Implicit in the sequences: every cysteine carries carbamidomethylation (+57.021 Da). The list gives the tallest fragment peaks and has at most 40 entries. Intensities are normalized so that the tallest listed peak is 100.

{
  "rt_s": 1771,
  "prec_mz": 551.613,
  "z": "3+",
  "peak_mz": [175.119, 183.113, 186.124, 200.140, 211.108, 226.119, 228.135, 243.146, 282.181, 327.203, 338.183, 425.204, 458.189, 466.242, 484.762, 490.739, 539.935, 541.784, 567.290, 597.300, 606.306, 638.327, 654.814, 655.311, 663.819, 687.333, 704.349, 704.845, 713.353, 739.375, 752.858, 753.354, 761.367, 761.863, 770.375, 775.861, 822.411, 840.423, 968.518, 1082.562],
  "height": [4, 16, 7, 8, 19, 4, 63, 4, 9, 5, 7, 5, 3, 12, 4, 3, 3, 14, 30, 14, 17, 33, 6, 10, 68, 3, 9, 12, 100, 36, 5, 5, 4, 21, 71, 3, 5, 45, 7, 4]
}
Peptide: LNVDENKTTATQYR - 99%
PTMs: none; Molecular formula: C69H113N21O26; Monoisotopic mass: 1651.8166 Da; Cleavages seen: 13 of 13; Protein match: Thioredoxin (trx, A0A916KM61); Protein positions: 56-69; Protein's organism: Dehalococcoides mccartyi
Interpreted peaks:
mz,ion
713.35,y12 2+
770.38,y13 2+
663.82,y11 2+
228.14,b2
840.42,y7
739.38,y6
638.33,y5
567.29,y4
761.86,y13-NH3 2+
211.11,b2-NH3
606.31,y10 2+
541.78,y9 2+
597.30,y10-H2O 2+
704.85,y12-NH3 2+
466.24,y3
655.31,y11-NH3 2+
704.35,y12-H2O 2+
200.14,a2
338.18,y2
968.52,y8
654.81,y11-H2O 2+
822.41,y7-H2O
425.20,b4-NH3
327.20,b3
761.37,y13-H2O 2+
175.12,y1
484.76,y8 2+
243.15,int(NK)
1082.56,y9
458.19,int(NVDE)

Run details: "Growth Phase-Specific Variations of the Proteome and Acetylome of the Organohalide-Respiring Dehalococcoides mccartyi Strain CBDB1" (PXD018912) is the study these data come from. Sample origin: Dehalococcoides mccartyi CBDB1. Sample conditions: strain: CBDB1; material: cells; medium: carbonate-buffered synthetic medium with acetate, hydrogen and 1,2,3-trichlorobenzene. Digestion was done with trypsin.